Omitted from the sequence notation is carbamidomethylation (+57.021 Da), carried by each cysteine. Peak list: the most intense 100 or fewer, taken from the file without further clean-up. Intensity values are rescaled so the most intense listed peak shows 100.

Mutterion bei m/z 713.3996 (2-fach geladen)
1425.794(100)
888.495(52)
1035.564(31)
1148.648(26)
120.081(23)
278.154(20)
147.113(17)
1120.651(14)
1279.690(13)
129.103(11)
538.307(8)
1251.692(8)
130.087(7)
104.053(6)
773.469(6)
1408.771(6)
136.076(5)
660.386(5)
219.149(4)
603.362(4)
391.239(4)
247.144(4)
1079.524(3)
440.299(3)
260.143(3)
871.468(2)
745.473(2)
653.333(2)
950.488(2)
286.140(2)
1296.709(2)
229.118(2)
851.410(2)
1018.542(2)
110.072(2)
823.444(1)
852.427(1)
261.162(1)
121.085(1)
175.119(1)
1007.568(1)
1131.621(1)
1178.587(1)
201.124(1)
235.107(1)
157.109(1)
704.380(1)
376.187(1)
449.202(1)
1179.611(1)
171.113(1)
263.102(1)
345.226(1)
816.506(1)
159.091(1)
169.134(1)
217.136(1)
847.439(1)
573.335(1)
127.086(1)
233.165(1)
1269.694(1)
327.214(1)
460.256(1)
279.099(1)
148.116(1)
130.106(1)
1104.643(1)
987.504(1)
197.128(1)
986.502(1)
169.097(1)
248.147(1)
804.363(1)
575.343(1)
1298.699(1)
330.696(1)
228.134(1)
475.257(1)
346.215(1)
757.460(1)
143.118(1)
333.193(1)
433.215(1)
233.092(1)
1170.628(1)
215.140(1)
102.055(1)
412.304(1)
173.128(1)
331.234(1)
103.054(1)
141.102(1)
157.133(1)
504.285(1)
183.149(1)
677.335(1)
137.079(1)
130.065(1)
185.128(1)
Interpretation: RVALYGIDFLMK
Match confidence: 99%
Modifications: none; Chemical formula: C67H108N16O16S; Monoisotopic mass: 1424.7850 Da; Error: -0.2 ppm; Matched intensity: 89%; Cleavages seen: 11 of 11; Order not fixed by the main ion series: none
Fragment annotation:
104.053 imm M
120.081 imm F
121.085 imm F iso1
129.103 y1-H2O
130.087 y1-NH3
130.106 y1-H2O iso1
136.076 imm Y
137.079 imm Y iso1
143.118 internal VA-CO
147.113 y1
148.116 y1 iso1
157.133 internal AL-CO
171.113 internal VA
185.128 internal AL
201.124 internal ID-CO
229.118 internal ID
233.165 internal FL-CO
235.107 internal DF-CO
260.143 y2-H2O
261.162 internal FL
263.102 internal DF
278.154 y2
286.140 internal GID
327.214 b3
330.696 b6++
376.187 internal IDF
391.239 y3
412.304 a4
440.299 b4
449.202 internal YGID
538.307 y4
603.362 b5
653.333 y5
660.386 b6
745.473 a7
773.469 b7
823.444 y7
871.468 b8-NH3
888.495 b8
986.502 y8
987.504 y8 iso1
1007.568 a9
1018.542 b9-NH3
1035.564 b9
1120.651 a10
1131.621 b10-NH3
1148.648 b10
1170.628 y10
1251.692 y11-H2O
1269.694 y11
1279.690 b11
1425.794 precursor

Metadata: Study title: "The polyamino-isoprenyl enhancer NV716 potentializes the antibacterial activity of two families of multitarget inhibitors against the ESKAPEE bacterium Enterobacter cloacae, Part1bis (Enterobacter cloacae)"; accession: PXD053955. Organism(s): Enterobacter cloacae. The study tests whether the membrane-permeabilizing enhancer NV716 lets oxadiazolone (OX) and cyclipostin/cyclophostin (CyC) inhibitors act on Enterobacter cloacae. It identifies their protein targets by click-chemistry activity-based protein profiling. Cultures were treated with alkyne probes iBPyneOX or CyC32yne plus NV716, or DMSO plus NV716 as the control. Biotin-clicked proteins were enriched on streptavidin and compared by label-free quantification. Sample details: strain: ATCC 23355; material: cell lysate; extract: streptavidin enrichment of click-labelled proteins. Digestion protease: trypsin. Instrument of acquisition: Q Exactive Plus. Processing: isotope clusters collapsed and converted to charge 1; other peaks left as measured.